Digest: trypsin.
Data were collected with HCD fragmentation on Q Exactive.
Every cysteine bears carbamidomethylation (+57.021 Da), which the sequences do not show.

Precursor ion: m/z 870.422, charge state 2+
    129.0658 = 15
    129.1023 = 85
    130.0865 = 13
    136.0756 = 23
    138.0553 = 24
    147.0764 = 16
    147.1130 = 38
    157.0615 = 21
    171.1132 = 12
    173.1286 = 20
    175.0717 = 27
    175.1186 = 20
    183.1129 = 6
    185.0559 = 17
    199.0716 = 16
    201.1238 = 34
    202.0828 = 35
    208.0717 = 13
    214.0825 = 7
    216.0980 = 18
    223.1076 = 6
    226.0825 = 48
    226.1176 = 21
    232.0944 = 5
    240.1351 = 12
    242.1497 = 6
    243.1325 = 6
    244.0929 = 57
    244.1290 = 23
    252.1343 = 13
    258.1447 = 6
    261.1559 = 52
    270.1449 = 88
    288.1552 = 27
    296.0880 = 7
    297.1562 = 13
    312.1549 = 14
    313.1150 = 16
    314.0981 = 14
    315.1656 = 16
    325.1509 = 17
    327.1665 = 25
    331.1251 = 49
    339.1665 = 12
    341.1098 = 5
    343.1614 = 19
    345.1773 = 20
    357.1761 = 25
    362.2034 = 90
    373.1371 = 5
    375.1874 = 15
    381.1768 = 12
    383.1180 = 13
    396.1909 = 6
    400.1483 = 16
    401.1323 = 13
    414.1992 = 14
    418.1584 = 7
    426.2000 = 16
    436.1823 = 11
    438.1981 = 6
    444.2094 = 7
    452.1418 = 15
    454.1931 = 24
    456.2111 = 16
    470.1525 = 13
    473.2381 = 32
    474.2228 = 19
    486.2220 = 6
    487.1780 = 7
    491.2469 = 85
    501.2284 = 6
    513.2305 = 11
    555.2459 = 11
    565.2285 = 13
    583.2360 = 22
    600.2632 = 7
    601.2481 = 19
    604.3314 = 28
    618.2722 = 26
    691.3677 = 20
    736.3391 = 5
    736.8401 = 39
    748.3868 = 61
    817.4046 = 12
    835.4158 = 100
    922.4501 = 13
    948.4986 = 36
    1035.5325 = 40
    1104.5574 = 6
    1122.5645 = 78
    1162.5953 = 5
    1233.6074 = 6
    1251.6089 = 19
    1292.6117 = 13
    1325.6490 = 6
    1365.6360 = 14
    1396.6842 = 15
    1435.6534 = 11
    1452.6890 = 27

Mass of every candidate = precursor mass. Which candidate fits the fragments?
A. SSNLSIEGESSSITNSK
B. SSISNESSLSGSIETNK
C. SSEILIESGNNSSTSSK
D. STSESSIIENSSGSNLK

Selected: B, SSISNESSLSGSIETNK.

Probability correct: 0.99
Annotation: 129.1023 y1-18; 130.0865 y1-17; 147.0764 a2; 147.1130 y1; 157.0615 b2-18; 173.1286 internal SI-28; 175.0717 b2; 183.1129 internal SI-18; 201.1238 internal SI; 202.0828 internal SN; 214.0825 internal SGS-18; 216.0980 internal TN; 226.0825 internal NE-18; 232.0944 internal SGS; 240.1351 internal LSG-18; 243.1325 internal IE; 244.0929 internal NE; 244.1290 y2-17; 258.1447 internal LSG; 261.1559 y2; 270.1449 b3-18; 288.1552 b3; 297.1562 internal ISN-18; 313.1150 internal SNE-18; 315.1656 internal ISN; 331.1251 internal SNE; 345.1773 y3-17; 357.1761 b4-18; 362.2034 y3; 375.1874 b4; 418.1584 internal SNES; 444.2094 internal ISNE; 473.2381 y4-18; 474.2228 y4-17; 491.2469 y4; 600.2632 b6-18; 601.2481 b6-17; 604.3314 y5; 618.2722 b6; 691.3677 y6; 748.3868 y7; 817.4046 y8-18; 835.4158 y8; 948.4986 y9; 1035.5325 y10; 1104.5574 y11-18; 1122.5645 y11; 1233.6074 y12-18; 1251.6089 y12; 1435.6534 y14-17; 1452.6890 y14